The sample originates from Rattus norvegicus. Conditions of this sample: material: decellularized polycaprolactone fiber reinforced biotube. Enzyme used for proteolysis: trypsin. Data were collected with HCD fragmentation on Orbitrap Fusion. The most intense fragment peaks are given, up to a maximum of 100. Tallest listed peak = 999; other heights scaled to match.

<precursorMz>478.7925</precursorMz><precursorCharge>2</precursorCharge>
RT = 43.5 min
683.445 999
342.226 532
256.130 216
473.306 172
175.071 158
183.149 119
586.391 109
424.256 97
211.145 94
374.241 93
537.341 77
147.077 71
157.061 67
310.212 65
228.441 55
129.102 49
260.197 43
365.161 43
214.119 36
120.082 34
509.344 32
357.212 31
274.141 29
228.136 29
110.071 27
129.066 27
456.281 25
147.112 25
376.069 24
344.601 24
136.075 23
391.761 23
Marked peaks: y1-H2O = 129.102; a2 = 147.077; y1 = 147.112; b2-H2O = 157.061; b2 = 175.071; int PI-CO = 183.149; int PI = 211.145; int VN = 214.119; int NL = 228.136; b3-H2O = 256.130; y2 = 260.197; b3 = 274.141; int VPI = 310.212; y6++ = 342.226; y3-NH3 = 357.212; y3 = 374.241; y7++ = 391.761; int PIVN = 424.256; y4-NH3 = 456.281; y4 = 473.306; int PIVNL = 537.341; y5 = 586.391; y6 = 683.445
Assignment: SSVPIVNLK
Posterior probability: 0.99
Modified residues: none; Theoretical neutral mass: 955.5702 Da; Error: +0.2 ppm; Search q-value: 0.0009; Precursor neutral mass: 955.570 Da; Residues whose order the peaks leave open: none